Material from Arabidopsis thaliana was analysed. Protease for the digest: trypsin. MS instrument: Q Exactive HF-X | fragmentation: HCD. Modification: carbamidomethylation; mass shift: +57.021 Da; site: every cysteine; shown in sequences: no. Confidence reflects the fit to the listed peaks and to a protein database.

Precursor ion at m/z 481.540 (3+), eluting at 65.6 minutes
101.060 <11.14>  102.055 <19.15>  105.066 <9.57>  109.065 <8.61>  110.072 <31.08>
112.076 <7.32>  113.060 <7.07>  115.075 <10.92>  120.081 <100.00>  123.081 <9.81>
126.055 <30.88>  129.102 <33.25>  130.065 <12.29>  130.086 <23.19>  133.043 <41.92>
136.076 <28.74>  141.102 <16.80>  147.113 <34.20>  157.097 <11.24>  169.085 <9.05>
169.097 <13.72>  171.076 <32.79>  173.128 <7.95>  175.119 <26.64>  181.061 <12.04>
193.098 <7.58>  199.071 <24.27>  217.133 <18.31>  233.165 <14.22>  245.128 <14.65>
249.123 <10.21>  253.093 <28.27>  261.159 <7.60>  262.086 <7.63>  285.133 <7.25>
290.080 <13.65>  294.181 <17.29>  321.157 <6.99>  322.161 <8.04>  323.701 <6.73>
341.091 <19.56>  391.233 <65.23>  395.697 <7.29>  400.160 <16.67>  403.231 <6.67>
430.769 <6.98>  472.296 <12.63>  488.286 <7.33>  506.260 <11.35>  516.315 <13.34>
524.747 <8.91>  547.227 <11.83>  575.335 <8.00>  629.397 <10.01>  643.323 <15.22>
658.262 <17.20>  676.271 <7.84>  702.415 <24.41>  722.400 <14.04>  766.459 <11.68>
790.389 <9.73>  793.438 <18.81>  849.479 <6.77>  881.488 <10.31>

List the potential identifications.
ESCEFFHDPFK
Confidence in the match: secure, 99%
Runners-up: none in contention

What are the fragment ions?
a1 at 102.055; imm. H at 110.072; imm. F at 120.081; y1-H2O at 129.102; y1-NH3 at 130.086; imm. C(cam) at 133.043; y1 at 147.113; b2-H2O at 199.071; y2 at 294.181; y5^2+ at 322.161; y3 at 391.233; y6^2+ at 395.697; int. FHD at 400.160; y4 at 506.260; y8-H2O^2+ at 524.747; int. FFHD at 547.227; y5 at 643.323; y6 at 790.389